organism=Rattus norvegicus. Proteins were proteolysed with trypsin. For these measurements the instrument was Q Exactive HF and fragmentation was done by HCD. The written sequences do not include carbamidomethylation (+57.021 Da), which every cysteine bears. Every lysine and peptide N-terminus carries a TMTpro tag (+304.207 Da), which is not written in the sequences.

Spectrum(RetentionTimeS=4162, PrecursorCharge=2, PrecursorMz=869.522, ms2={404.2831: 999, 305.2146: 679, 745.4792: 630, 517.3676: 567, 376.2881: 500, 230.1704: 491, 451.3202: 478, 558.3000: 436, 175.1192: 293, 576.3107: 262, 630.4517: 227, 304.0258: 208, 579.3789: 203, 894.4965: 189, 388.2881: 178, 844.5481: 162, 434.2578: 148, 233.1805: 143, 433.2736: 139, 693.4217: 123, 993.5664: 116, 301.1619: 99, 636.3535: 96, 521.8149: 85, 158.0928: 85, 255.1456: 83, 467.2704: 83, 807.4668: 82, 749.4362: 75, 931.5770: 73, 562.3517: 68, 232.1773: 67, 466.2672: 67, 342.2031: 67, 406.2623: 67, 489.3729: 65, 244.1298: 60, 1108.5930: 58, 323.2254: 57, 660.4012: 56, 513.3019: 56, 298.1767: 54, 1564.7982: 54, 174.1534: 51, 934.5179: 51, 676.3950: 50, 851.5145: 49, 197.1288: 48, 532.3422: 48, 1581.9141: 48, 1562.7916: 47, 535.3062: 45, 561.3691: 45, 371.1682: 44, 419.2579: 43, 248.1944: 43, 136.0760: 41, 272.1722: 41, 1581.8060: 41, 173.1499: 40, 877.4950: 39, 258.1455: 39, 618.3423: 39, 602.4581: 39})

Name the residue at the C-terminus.
Lysine [K].

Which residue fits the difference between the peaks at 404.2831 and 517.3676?
The residue mass of leucine or isoleucine (L/I) is 113.0841, which matches the gap of 113.0845.

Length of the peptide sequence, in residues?
10 amino acid residues.

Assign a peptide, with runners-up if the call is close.
VLIDVSNNQK (0.99)

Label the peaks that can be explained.
305.2146	whole tag
342.2031	int. LID
376.2881	a1
404.2831	b1
451.3202	y1
489.3729	a2
517.3676	b2
561.3691	y2-H2O
562.3517	y2-NH3
579.3789	y2
602.4581	a3
630.4517	b3
676.3950	y3-NH3
693.4217	y3
745.4792	b4
807.4668	y4
844.5481	b5
894.4965	y5
931.5770	b6
993.5664	y6
1108.5930	y7

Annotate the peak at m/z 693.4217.
Ion y3 is the peak at m/z 693.4217: the last 3 residues (NQK), charge 1+.

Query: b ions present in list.
b1, b2, b3, b4, b5 and b6.